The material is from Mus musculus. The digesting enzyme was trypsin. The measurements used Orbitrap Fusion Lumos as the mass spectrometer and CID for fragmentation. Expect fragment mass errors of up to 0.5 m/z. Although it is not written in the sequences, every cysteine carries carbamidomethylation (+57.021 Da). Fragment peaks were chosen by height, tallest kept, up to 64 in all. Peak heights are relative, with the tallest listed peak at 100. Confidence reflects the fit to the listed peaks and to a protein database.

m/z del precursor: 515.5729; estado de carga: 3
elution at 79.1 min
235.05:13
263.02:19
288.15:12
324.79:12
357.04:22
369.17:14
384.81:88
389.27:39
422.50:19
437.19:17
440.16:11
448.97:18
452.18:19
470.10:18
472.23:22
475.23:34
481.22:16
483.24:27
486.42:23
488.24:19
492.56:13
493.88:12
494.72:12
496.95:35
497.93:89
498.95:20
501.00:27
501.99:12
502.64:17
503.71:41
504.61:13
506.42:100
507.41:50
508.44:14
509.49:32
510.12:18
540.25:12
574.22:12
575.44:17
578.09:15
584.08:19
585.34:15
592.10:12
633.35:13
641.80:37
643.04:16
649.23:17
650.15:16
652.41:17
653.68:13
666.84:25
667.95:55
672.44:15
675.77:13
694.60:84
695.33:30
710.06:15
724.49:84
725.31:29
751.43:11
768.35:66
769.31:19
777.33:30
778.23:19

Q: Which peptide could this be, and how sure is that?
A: DFDSLAQPSFFDR (prob. 98%)

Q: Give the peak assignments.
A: 437.19: y3, 768.35: y6, 384.81: y6²⁺, 448.97: y7²⁺, 641.80: y11²⁺, 263.02: b2, 578.09: b5, 649.23: b6, 777.33: b7, 389.27: b7²⁺, 481.22: b9²⁺, 235.05: a2, 584.08: y4 or y10²⁺, 769.31: y6 M+1, 778.23: b7 M+1

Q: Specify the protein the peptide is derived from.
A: Collagen alpha-2(VI) chain (Col6a2, Q02788), residues 1016 to 1028.

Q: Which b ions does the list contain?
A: b2, b5, b6, b7 and b9.